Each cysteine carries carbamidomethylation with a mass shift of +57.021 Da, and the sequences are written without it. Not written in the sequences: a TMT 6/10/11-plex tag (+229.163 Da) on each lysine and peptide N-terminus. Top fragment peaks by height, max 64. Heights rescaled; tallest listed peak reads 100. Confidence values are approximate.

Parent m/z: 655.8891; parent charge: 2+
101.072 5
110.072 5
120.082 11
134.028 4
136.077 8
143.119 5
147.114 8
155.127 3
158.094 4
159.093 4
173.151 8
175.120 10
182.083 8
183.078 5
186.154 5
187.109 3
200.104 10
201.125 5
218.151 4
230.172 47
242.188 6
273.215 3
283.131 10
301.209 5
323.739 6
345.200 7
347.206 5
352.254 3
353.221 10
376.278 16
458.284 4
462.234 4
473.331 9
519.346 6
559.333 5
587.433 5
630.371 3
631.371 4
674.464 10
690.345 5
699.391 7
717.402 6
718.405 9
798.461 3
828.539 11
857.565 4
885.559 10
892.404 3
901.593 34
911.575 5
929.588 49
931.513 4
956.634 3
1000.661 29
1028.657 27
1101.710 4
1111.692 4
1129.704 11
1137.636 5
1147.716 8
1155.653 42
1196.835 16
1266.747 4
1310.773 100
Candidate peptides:
* KSPGTVTY, probability 0.99
Monoisotopic mass: 1309.7647 Da
Precursor error: -0.8 ppm
Share of listed intensity explained: 53%
Bond coverage: 6 of 7
Organism: Cupriavidus necator
Precursor neutral mass: 1309.764 Da
Specificity: one end was not made by the enzyme
Residues whose order the peaks leave open: P3-G4
Matched peaks:
1310.77,precursor
929.59,b5
230.17,tag ion
901.59,a5
1000.66,a6
1028.66,b6
1129.70,b7
828.54,b4
674.46,b2
283.13,y2
136.08,Y immonium
182.08,y1
911.58,b5-H2O
587.43,b1
1101.71,a7
1111.69,b7-H2O

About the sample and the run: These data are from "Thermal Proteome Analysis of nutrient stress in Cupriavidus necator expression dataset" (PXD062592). Species: Cupriavidus necator H16. The proteins were cleaved with trypsin. Acquisition was done on Q Exactive. Fragment peaks have been charge-reduced to 1+ wherever their charge could be determined.